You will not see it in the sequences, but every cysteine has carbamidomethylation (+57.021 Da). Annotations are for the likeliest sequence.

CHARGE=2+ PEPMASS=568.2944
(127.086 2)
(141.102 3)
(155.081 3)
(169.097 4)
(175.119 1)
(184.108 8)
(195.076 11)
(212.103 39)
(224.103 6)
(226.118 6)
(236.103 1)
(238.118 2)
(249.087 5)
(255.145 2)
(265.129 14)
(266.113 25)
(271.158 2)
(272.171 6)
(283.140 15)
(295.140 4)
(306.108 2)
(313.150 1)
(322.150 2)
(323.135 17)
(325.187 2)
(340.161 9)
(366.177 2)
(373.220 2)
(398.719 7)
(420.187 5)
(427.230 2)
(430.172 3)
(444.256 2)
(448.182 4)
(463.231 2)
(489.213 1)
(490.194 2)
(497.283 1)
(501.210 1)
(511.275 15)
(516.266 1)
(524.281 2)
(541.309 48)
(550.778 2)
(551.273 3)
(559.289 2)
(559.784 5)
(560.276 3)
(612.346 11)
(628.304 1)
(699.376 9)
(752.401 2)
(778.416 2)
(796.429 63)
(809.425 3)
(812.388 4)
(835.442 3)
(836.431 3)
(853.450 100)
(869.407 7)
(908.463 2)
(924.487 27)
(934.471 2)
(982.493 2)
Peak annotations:
y(1): 175.119
y(2): 272.171
y(3): 373.220
y(4): 444.256
y(5): 541.309
y(6): 612.346
y(7): 699.376
y(8): 796.429
y(8) 2+: 398.719
y(9): 853.450
y(9) 2+: 427.230
y(10): 924.487
y(11) 2+: 511.275
b(2): 212.103
b(3): 283.140
b(4): 340.161
y(5)-NH3: 524.281
y(8)-H2O: 778.416
y(9)-H2O: 835.442
y(9)-NH3: 836.431
b(2)-NH3: 195.076
b(3)-H2O: 265.129
b(3)-NH3: 266.113
b(4)-H2O: 322.150
b(4)-NH3: 323.135
b(5)-NH3: 420.187
a(2): 184.108
a(3): 255.145
precursor-H2O 2+: 559.289
precursor-NH3 2+: 559.784
internal GP-CO: 127.086
internal PA-CO: 141.102
internal GP: 155.081
internal PA: 169.097
internal PAG: 226.118
internal AGPS: 313.150
Putative IDs: {"NPAGPSAPATPR": "99%"}
PTMs: none
Formula: C48H78N16O16
Calculated mass: 1134.5782 Da
Explained intensity: 87%
Cleavages seen: 11 of 11
Taxon: Homo sapiens
Measured neutral mass: 1134.574 Da
Residues the ladder does not order: none

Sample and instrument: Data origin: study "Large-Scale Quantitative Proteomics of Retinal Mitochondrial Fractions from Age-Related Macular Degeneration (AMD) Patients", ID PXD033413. The sample derives from Homo sapiens. Conditions of this sample: material: retinal pigment epithelium, organelle-enriched fraction; clinical group: early AMD (Minnesota Grading System stage 2). Cleaved with trypsin. Tandem mass spectra were obtained on Orbitrap Fusion Lumos.